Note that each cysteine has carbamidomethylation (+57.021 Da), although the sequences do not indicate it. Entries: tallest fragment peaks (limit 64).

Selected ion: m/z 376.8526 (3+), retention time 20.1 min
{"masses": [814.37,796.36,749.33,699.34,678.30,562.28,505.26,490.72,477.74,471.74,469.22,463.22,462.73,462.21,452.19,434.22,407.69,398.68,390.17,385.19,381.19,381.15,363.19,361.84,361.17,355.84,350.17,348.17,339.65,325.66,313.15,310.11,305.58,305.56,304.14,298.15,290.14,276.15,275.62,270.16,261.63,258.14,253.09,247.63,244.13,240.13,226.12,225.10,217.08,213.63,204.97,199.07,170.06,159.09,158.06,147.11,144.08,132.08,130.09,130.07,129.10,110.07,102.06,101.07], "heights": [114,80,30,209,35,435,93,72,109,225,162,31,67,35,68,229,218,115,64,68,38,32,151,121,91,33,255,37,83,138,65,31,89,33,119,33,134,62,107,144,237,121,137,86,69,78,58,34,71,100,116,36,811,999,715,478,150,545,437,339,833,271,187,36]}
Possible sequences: {"WKDHGAASEK": "99%"}
Modifications: none; Precursor mass error: -0.0 ppm; Intensity explained: 58%; Backbone bonds with an ion: 9 of 9; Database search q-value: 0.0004; Measured neutral mass: 1127.536 Da; Cleavage: one end was not made by the enzyme
Labelled peaks: 147.11: y1 +K; 276.15: y2 +E; 363.19: y3 +S; 434.22: y4 +A; 505.26: y5 +A; 562.28: y6 +G; 699.34: y7 +H; 350.17: y7++; 814.37: y8 +D; 407.69: y8++; 471.74: y9++ +K; 348.17: b6++; 129.10: y1-H2O; 130.09: y1-NH3; 258.14: y2-H2O; 244.13: y5-H2O++; 796.36: y8-H2O; 398.68: y8-H2O++; 462.73: y9-H2O++; 463.22: y9-NH3++; 298.15: b2-NH3; 275.62: b4-NH3++; 304.14: b5-NH3++; 678.30: b6-NH3; 339.65: b6-NH3++; 749.33: b7-NH3; 199.07: internal SE-H2O; 217.08: internal SE; 225.10: internal DH-CO; 253.09: internal DH; 310.11: internal DHG; 381.15: internal DHGA; 381.19: internal KDH; 102.06: Imm-E; 110.07: Imm-H; 159.09: Imm-W

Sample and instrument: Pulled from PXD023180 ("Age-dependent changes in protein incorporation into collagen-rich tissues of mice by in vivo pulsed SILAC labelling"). Organism of origin: Mus musculus. Experimental condition: treatment: pulsed SILAC heavy lysine diet. Proteins were cut into peptides with trypsin. Acquired with HCD fragmentation.